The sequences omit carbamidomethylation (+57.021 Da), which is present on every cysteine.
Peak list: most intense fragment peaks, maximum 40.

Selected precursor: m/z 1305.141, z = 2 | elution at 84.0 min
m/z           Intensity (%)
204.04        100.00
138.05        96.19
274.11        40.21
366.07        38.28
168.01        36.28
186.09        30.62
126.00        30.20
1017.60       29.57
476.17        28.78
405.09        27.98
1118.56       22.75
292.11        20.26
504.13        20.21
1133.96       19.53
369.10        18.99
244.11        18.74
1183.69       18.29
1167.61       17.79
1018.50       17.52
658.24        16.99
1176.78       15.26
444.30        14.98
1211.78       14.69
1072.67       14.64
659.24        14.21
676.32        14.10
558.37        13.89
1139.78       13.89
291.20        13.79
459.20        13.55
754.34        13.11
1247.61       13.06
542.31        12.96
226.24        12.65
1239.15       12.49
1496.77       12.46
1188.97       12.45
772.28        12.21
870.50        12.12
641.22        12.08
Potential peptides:
  CEN(deam)VATLDPITFETPESFISLPK [70%]
Observed mass: 2608.267 Da
Fragment matches: 244.11 y2, 405.09 b3, 444.30 y4, 476.17 a4, 504.13 b4, 658.24 b6-H2O, 676.32 b6, 772.28 b7-NH3, 1017.60 y9, 1018.50 y9 isotope, 1118.56 y10, 1247.61 y11

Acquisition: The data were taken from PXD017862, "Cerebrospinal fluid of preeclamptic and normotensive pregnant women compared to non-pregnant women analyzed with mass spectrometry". The sample was sourced from Homo sapiens. The study asks whether pregnancy-related proteins in cerebrospinal fluid are associated with preeclampsia. CSF collected at spinal anesthesia from preeclamptic women, normotensive pregnant women and non-pregnant women was compared by label-free proteomics. The peptides result from digestion with trypsin. MS instrument: Orbitrap Fusion Lumos | fragmentation: HCD. Fragment m/z values are accurate only to about 0.5.